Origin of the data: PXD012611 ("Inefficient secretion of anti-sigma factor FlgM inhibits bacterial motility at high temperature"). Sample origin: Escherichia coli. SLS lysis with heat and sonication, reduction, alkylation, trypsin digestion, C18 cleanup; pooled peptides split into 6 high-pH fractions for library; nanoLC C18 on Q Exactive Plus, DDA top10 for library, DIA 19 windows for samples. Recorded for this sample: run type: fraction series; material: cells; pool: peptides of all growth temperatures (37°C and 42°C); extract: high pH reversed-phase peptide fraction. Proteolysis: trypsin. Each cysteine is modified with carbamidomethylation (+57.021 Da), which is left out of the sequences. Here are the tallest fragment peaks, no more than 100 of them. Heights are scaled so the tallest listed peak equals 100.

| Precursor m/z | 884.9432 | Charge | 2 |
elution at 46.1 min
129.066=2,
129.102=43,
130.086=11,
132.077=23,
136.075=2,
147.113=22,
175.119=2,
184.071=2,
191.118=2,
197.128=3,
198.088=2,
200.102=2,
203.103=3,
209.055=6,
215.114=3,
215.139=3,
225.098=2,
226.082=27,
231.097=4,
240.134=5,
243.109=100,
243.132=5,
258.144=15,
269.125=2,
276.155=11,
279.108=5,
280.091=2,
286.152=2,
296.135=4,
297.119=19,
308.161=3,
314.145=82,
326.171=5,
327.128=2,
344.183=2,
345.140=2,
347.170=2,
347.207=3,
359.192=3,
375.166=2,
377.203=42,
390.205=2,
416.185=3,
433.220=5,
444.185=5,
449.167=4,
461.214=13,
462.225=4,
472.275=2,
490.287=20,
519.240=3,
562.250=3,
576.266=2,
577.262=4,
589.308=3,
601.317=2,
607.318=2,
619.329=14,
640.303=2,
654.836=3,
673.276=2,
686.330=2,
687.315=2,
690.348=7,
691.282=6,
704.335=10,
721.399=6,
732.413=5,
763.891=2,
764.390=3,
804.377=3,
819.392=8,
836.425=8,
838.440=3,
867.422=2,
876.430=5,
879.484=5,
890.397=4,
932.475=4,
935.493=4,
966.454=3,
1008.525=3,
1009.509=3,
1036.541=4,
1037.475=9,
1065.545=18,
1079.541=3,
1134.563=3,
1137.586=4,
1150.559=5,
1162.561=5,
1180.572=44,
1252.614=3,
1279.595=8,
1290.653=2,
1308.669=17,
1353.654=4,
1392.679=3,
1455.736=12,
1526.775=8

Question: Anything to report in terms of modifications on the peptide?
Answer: Yes, the peptide is modified: deamidation on N6.

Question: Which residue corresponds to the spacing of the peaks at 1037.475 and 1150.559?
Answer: Difference 113.084, in line with leucine or isoleucine (L/I) (residue mass 113.084).

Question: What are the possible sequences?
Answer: NQAFKN[Deamidated]GEFIEITEK
Match confidence: 0.99
Not ruled out: none close

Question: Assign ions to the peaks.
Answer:
129.102	y1-H2O
130.086	y1-NH3
147.113	y1
197.128	internal IT-H2O
200.102	internal QA
203.103	internal TE-CO
215.114	a2
215.139	internal IT
225.098	b2-H2O
226.082	b2-NH3
231.097	internal TE
243.109	b2
243.132	internal IE
258.144	y2-H2O
276.155	y2
286.152	a3
296.135	b3-H2O
297.119	b3-NH3
314.145	b3
326.171	internal EIT-H2O
344.183	internal EIT
347.170	internal QAF
347.207	internal AFK
359.192	y3-H2O
377.203	y3
390.205	internal EFI
433.220	a4
444.185	b4-NH3
449.167	internal N[Deamidated]GEF
461.214	b4
472.275	y4-H2O
490.287	y4
519.240	b9++
589.308	b5
601.317	y5-H2O
619.329	y5
640.303	b11++
654.836	y11++
686.330	b6-H2O
687.315	b6-NH3
704.335	b6
732.413	y6
763.891	y13++
764.390	y13++ 13C
876.430	parent-NH3++
879.484	y7
890.397	b8
1008.525	y8
1037.475	b9
1065.545	y9
1150.559	b10
1162.561	y10-H2O
1180.572	y10
1279.595	b11
1290.653	y11-H2O
1308.669	y11
1392.679	b12
1455.736	y12
1526.775	y13

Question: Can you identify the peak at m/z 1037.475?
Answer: The peak at m/z 1037.475 is b9: the first 9 residues (NQAFKNGEF), charge 1+.

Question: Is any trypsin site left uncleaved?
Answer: Yes; the enzyme missed 1, after K5.

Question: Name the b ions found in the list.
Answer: b2, b3, b4, b5, b6, b8, b9, b10, b11 and b12.

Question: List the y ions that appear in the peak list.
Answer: y1, y2, y3, y4, y5, y6, y7, y8, y9, y10, y11, y12 and y13.